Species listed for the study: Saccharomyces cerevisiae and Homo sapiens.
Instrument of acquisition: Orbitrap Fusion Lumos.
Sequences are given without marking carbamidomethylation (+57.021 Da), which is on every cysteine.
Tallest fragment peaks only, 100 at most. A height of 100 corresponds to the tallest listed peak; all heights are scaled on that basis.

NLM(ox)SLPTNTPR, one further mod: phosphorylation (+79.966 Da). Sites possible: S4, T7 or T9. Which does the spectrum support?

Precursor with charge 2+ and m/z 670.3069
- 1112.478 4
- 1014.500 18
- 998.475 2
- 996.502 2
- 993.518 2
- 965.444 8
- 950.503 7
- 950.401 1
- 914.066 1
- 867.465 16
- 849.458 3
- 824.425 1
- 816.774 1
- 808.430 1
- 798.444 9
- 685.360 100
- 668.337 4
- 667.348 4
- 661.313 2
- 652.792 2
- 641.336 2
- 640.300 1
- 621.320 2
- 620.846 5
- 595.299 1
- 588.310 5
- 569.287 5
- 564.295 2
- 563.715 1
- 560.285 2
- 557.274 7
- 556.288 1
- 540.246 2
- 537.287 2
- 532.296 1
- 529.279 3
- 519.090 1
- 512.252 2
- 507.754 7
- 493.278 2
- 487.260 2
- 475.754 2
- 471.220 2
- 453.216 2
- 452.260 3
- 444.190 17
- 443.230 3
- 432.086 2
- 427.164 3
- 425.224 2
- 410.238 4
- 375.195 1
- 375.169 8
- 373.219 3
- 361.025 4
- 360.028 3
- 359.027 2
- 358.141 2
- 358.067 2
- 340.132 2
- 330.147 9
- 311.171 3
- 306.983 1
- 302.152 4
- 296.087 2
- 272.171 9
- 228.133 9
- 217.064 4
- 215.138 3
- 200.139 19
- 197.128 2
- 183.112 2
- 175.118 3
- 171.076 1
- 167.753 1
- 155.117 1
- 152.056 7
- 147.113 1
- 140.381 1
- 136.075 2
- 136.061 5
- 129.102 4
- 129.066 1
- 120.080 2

The observation of y5 at 588.310, y6 at 685.360 and y7 at 798.444 is consistent with S4 and inconsistent with T7. ion(s): y5 at 588.310, y6 at 685.360 and y7 at 798.444 | fits: S4 | does not fit: T9. site: S4 | peptide: NLM(ox)S(ph)LPTNTPR.

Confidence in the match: 99%
Explained peaks: y1 175.118 | a2 200.139 | b2 228.133 | y2 272.171 | b3-CH4SO 311.171 | b3-NH3 358.141 | y3 373.219 | b3 375.169 | b4-H3PO4 444.190 | y4 487.260 | y9-H3PO4++ 507.754 | b5-H3PO4 557.274 | y10-H3PO4++ 564.295 | y5 588.310 | precursor-H3PO4++ 621.320 | y6-H2O 667.348 | y6-NH3 668.337 | y6 685.360 | y7 798.444 | y8-H3PO4 867.465 | y8 965.444 | y9-H3PO4 1014.500 | y9 1112.478